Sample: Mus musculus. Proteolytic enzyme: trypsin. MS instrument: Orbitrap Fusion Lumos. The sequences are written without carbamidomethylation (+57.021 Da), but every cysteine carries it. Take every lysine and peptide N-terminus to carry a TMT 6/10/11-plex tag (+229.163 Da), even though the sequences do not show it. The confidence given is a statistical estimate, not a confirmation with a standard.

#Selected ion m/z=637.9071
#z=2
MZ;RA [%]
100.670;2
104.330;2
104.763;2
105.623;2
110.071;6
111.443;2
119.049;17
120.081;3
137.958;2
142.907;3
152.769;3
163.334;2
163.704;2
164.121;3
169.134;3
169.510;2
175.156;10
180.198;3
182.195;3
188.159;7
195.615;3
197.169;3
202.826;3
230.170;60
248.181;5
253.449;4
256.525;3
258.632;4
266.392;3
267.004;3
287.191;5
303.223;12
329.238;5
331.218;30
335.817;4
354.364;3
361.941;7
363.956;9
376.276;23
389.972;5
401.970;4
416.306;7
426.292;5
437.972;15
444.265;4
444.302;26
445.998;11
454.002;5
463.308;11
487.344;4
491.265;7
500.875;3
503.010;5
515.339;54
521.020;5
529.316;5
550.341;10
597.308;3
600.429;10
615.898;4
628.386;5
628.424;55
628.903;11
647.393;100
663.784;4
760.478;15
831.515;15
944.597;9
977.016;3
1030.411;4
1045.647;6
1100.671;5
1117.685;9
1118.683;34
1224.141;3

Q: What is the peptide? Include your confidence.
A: TIALPSSK (confidence 99%)

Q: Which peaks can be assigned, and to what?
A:
647.393 y4+
230.170 cleaved tag
628.424 b4+
515.339 b3+
331.218 b1+
444.302 b2+
376.276 y1+
760.478 y5+
831.515 y6+
303.223 a1+
463.308 y2+
628.903 p-H2O++
550.341 y3+
600.429 a4+
944.597 y7+
416.306 a2+
426.292 b2-H2O+
487.344 a3+

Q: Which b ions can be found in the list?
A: b1, b2, b3 and b4.

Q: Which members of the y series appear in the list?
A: y1, y2, y3, y4, y5, y6 and y7.